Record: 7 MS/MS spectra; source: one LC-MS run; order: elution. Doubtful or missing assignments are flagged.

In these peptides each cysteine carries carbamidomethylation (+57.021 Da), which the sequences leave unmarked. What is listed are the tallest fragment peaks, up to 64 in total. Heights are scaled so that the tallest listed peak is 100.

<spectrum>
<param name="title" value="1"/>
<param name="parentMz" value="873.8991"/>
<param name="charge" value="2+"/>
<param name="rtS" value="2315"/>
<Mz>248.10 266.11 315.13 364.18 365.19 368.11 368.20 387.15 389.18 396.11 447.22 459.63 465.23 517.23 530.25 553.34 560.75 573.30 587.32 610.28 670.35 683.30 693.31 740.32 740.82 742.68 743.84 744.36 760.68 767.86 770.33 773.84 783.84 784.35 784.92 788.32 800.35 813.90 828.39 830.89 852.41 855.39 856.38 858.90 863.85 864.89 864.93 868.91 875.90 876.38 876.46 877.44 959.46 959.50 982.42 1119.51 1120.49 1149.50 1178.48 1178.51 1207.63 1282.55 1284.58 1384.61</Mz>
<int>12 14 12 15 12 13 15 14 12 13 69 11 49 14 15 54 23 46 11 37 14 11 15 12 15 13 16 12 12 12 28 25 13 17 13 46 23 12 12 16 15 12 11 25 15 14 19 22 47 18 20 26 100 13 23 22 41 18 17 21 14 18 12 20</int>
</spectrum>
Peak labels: y8 (959.46), y9 +C (1119.51), y10 +Y (1282.55), y12^2 +YT (773.84), b3 +SLY (364.18), b4 +T (465.23), b6 +YC (788.32), y11-H2O^2 (683.30), b4-H2O (447.22), b5-H2O (610.28), b6-H2O (770.33), parent-H2O^2 (864.89)
First choice: SLYTYCPETEEINK - 90%
Theoretical neutral mass: 1745.7818 Da
Intensity explained: 32%
Protein's organism: Homo sapiens

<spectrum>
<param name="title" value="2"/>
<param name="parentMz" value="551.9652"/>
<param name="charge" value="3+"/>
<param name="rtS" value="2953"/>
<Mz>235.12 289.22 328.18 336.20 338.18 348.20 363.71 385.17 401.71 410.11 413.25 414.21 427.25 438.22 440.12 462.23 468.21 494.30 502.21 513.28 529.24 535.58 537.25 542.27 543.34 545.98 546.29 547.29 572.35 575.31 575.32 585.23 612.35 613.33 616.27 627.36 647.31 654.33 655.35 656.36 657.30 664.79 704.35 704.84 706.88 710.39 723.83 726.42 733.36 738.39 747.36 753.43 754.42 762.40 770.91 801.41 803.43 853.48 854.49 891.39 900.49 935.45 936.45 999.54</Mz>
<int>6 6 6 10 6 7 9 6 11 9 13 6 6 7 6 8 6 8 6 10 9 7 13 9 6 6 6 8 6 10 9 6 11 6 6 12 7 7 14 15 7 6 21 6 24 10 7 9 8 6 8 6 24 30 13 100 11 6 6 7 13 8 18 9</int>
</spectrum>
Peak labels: y4 (546.29), y6 +SA (704.35), y7 +P (801.41), y9 +VV (999.54), y12^2 +LYH (706.88), y13^2 +Q (770.91), b5 (655.35), b5^2 (328.18), b6 +V (754.42), b7 +V (853.48), b7^2 (427.25), y13-NH3^2 (762.40), a5 (627.36), a6 (726.42), int. HVV (336.20), int. QLYH (542.27), b7+i (854.49)
First choice: LQLYHVVPSAEELR - 99%
Theoretical neutral mass: 1652.8886 Da
Intensity explained: 44%
Protein's organism: Homo sapiens

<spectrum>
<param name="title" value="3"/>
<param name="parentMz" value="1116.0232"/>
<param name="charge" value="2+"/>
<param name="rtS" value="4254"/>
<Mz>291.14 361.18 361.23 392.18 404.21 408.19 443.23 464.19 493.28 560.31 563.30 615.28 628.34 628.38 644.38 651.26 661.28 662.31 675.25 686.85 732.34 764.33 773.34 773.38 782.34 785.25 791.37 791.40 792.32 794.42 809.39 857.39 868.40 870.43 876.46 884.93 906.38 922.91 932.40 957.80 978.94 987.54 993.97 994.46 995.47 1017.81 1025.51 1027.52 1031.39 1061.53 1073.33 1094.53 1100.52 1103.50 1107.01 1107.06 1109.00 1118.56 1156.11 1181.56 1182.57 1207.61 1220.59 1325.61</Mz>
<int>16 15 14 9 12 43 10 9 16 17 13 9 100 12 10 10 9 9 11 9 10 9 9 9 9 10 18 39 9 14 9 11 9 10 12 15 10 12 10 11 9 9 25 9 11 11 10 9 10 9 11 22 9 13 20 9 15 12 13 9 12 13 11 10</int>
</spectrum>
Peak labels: y3 +EQK (404.21), y16^2 (993.97), b3 +LMY (408.19), b6 +ICT (782.34), y7-NH3 (906.38), parent-H2O^2 (1107.01)
First choice: LMYICTDQLGLEQDFEQK - 60%; or DLYANTVLSGGTTM[Oxidation]YPGIADR - 5%

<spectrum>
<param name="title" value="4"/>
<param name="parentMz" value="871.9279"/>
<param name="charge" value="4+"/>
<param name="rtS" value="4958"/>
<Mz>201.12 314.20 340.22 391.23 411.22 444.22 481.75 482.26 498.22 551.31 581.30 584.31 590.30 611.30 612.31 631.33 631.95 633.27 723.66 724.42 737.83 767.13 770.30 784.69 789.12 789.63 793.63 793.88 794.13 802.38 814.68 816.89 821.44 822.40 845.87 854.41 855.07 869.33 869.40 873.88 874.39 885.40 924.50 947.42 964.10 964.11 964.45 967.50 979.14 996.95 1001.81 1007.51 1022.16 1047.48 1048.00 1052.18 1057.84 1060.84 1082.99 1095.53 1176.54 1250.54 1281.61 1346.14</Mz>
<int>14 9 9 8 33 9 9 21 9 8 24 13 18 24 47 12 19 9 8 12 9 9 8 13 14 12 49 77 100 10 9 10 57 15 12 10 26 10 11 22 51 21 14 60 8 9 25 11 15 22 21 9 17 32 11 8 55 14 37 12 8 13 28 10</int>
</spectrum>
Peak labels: y7 (885.40), y10 +HEV (1250.54), y12^2 +SH (737.83), y15^2 +GSQ (873.88), y16^2 +F (947.42), y16^3 (631.95), y17^2 +V (996.95), y18^2 +T (1047.48), y19^2 +A (1082.99), y22^3 +PLW (854.41), y25^3 +EAE (964.11), y26^3 +L (1001.81), y28^3 +PA (1057.84), y28^4 (793.63), y29^3 +L (1095.53), b3 +SLL (314.20), b7 (724.42), b9 +AE (924.50), int. PALE (411.22), int. PALEA (482.26), int. PALEAE (611.30), y28^4+i (793.88), y28^4+2i (794.13), y25^3+i (964.45)
First choice: SLLPALEAEPLWATVFGSQSHHEVTMSYPMR - 90%
Theoretical neutral mass: 3483.6955 Da
Intensity explained: 54%
Protein's organism: Homo sapiens

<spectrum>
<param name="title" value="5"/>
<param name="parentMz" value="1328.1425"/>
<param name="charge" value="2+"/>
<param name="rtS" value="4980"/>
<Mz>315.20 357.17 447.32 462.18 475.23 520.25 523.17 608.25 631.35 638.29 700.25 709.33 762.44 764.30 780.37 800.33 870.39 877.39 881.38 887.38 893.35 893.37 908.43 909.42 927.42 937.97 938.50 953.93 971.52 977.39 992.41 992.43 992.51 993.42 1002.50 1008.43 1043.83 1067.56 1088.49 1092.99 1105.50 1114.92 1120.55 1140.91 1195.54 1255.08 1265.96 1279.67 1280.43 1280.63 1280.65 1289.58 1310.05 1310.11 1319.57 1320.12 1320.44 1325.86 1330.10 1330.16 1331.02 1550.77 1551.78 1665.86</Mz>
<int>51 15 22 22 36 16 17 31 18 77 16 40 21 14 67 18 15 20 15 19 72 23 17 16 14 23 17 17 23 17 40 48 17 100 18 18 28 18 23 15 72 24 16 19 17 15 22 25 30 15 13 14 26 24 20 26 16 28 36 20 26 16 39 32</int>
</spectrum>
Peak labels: y3 +APK (315.20), y4 +C (475.23), y5 +Y (638.29), y6 +A (709.33), y7 +A (780.37), y8 +Q (908.43), y16 (1550.77), b4 (523.17), b6 +LQ (764.30), b7 +E (893.35), b8 +V (992.43), b9 +I (1105.50), y19-NH3^2 (937.97), b9-NH3 (1088.49), int. QEV (357.17)
First choice: DDYELQEVIGSGATAVVQAAYCAPK - 90%
Theoretical neutral mass: 2654.2534 Da
Intensity explained: 34%
Protein's organism: Homo sapiens

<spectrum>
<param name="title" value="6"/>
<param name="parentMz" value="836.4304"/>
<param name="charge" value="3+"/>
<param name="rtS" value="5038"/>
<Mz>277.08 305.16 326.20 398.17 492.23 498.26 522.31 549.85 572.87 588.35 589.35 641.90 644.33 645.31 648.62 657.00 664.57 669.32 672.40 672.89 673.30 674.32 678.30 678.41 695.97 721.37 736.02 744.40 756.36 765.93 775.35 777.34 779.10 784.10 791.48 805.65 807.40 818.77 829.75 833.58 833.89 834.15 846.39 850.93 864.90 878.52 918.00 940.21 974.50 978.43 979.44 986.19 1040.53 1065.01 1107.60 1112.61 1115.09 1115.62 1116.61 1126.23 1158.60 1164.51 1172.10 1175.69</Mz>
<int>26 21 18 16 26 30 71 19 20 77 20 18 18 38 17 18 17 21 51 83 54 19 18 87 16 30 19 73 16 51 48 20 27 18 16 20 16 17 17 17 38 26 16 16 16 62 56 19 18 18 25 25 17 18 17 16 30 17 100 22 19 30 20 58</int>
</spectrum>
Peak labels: y4 (522.31), y6 +GV (678.41), y7 +L (791.48), y8 +S (878.52), y11 +PSL (1175.69), y11^2 (588.35), y13^2 +PA (672.40), y17^2 (918.00), y20^3 +PLW (744.40), b2 +M[Oxidation]E (277.08), b5 +PLW (673.30), b8 +TGF (978.43), b9 +W (1164.51), y20-NH3^2 (1107.60), y21-NH3^2 (1172.10), a5 (645.31)
First choice: M[Oxidation]EPLWTGFWPAPSLSLGVPLHR - 90%
Theoretical neutral mass: 2506.2831 Da
Intensity explained: 39%
Protein's organism: Homo sapiens

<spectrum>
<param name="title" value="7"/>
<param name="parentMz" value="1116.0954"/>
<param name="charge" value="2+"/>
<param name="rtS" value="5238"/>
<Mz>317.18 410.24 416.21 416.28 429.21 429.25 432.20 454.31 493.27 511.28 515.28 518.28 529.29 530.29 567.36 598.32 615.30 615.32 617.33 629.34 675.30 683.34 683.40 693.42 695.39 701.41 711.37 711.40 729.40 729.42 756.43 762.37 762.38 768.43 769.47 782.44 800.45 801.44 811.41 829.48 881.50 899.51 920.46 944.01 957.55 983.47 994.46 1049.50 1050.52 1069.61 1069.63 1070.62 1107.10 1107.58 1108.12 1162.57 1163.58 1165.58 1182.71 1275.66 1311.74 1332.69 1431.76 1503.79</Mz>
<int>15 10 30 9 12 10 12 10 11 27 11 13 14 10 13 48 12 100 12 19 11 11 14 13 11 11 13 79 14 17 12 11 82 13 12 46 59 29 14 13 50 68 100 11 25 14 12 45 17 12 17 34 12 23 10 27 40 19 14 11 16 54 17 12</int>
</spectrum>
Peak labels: y5 (518.28), y6 +P (615.32), y7 +F (762.38), y9 +GT (920.46), y10 +E (1049.50), y11 +L (1162.57), y12 +L (1275.66), y13 +G (1332.69), y14 +V (1431.76), y19^2 (944.01), b5 (416.21), b6 +L (529.29), b8 +SI (729.42), b9 +A (800.45), b10 +V (899.51), b12 +GL (1069.63), b13 +L (1182.71), b14 +E (1311.74), y12-H2O^2 (629.34), b6-H2O (511.28), b7-H2O (598.32), b8-H2O (711.40), b9-H2O (782.44), b10-H2O (881.50), parent-H2O^2 (1107.10), parent-NH3^2 (1107.58), y11+i (1163.58)
First choice: STGVALSIAVGLLEGTFPNTGAR - 99%
Theoretical neutral mass: 2230.1957 Da
Intensity explained: 67%
Protein's organism: Homo sapiens

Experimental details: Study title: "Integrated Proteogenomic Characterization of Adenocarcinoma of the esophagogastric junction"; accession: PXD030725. The origin of the sample is Homo sapiens. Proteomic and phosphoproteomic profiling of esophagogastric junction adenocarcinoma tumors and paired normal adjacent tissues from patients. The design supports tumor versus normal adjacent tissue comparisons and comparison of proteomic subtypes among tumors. The sample: material: esophagogastric junction tissue. Peptides were produced with trypsin as the protease. Data acquired on autoflex.